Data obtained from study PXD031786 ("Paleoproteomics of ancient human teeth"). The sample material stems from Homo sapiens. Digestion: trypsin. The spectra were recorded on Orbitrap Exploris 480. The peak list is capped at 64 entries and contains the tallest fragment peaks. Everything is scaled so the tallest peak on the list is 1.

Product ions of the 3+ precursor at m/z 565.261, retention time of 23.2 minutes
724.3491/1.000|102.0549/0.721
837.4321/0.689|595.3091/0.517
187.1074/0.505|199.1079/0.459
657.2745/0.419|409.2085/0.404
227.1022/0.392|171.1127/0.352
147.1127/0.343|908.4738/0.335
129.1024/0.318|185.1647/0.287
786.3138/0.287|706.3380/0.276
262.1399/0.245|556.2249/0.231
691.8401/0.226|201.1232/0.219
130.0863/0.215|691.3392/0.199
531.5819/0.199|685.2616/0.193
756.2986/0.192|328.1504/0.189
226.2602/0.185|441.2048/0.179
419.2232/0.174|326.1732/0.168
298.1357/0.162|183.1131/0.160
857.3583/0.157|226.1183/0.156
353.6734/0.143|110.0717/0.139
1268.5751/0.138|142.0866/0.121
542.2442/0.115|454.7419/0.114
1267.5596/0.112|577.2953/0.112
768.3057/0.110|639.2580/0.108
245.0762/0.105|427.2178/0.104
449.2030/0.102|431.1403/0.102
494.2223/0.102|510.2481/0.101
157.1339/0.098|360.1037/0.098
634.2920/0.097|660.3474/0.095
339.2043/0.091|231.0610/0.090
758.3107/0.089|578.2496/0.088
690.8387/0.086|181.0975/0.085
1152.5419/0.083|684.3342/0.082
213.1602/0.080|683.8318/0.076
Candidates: {"TPEVDDEALEK[Carboxymethyl]FDK": 0.40}
Identified fragments: 147.1127 is y1 | 262.1399 is y2 | 409.2085 is y3 | 595.3091 is y4 | 724.3491 is y5 | 837.4321 is y6 | 419.2232 is y6++ | 908.4738 is y7 | 454.7419 is y7++ | 1152.5419 is y9 | 1267.5596 is y10 | 634.2920 is y10++ | 683.8318 is y11++ | 531.5819 is y13+++ | 199.1079 is b2 | 328.1504 is b3 | 427.2178 is b4 | 542.2442 is b5 | 657.2745 is b6 | 786.3138 is b7 | 857.3583 is b8 | 129.1024 is y1-H2O | 130.0863 is y1-NH3 | 577.2953 is y4-H2O | 706.3380 is y5-H2O | 353.6734 is y5-H2O++ | 510.2481 is y8-H2O++ | 181.0975 is b2-H2O | 639.2580 is b6-H2O | 768.3057 is b7-H2O | 1268.5751 is b11-NH3 | 171.1127 is a2 | 227.1022 is int PE | 231.0610 is int DD | 245.0762 is int DE | 326.1732 is int PEV | 360.1037 is int DDE | 431.1403 is int DDEA | 449.2030 is int K[Carboxymethyl]FD | 556.2249 is int PEVDD | 578.2496 is int EK[Carboxymethyl]FD | 102.0549 is imm. E | 684.3342 is y11++ 13C